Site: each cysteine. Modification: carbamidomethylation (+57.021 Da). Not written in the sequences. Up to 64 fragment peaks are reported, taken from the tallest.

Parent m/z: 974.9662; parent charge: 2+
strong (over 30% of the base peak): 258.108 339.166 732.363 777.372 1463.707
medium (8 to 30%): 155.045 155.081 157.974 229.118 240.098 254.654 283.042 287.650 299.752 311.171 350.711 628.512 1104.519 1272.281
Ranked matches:
* EQVEPYVQQASETANQK (probable, 90%)
Modifications: none
Elemental formula: C82H129N23O32
Calculated monoisotopic mass: 1947.9174 Da
Explained intensity: 60%
Cleavages seen: 4 of 16
From protein: Apolipoprotein Eb (apoeb, A0A2R2UKZ3)
Protein positions: 184-200
Species: Sparus aurata
Residues the ladder does not order: E1-Q2, V3-E4, P5-V7, Q8-A10, S11-K17
Peaks accounted for:
229.118  int VE
240.098  b(2)-H2O
258.108  b(2)
339.166  b(3)-H2O
732.363  y(13)²⁺
777.372  y(7)
1104.519  y(10)
1463.707  y(13)

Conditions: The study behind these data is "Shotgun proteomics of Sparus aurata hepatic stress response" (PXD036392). In terms of species, the sample is from Sparus aurata. Conditions of this sample: material: liver; trial: overcrowding; time: 54 days. Proteins were proteolysed with trypsin. Mass spectrometer: Q Exactive.